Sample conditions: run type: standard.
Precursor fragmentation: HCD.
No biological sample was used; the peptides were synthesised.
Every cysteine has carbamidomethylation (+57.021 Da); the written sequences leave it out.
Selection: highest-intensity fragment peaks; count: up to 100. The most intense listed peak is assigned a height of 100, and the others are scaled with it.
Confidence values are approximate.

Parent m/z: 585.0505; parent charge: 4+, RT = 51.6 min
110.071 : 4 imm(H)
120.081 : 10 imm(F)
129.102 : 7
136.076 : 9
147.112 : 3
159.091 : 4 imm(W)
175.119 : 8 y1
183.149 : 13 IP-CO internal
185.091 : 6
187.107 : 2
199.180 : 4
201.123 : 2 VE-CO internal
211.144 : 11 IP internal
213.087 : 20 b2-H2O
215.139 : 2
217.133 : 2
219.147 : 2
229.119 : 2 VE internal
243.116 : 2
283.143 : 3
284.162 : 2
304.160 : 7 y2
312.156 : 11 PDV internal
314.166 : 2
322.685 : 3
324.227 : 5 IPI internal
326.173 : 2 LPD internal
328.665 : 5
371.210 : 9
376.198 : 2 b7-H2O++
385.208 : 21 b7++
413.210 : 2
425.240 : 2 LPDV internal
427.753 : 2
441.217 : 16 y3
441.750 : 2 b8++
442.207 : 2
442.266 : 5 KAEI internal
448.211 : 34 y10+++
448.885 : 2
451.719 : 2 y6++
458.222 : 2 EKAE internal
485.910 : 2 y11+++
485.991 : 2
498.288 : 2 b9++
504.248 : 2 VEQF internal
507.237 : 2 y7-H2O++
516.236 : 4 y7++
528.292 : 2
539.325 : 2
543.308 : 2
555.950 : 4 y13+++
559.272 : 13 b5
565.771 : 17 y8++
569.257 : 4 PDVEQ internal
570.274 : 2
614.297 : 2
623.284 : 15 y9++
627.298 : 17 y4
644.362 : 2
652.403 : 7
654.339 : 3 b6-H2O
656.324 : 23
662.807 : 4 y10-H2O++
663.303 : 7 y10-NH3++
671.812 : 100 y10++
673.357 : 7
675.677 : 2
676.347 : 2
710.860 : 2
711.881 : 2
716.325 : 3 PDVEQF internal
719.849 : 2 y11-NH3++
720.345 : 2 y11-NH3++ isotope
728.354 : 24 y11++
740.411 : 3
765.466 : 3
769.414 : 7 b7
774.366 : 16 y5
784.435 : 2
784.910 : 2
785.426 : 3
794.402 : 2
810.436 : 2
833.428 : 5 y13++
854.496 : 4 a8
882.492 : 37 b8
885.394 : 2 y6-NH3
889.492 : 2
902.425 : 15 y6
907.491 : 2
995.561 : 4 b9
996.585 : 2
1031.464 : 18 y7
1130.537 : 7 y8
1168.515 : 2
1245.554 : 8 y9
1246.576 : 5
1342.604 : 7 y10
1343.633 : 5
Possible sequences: {"TEKAEIPILPDVEQFWHER": "99%"}
PTMs: none | Elemental formula: C107H161N27O32 | Calculated monoisotopic mass: 2336.1801 Da | Precursor mass error: -3.1 ppm | Order taken from the database: T1-E5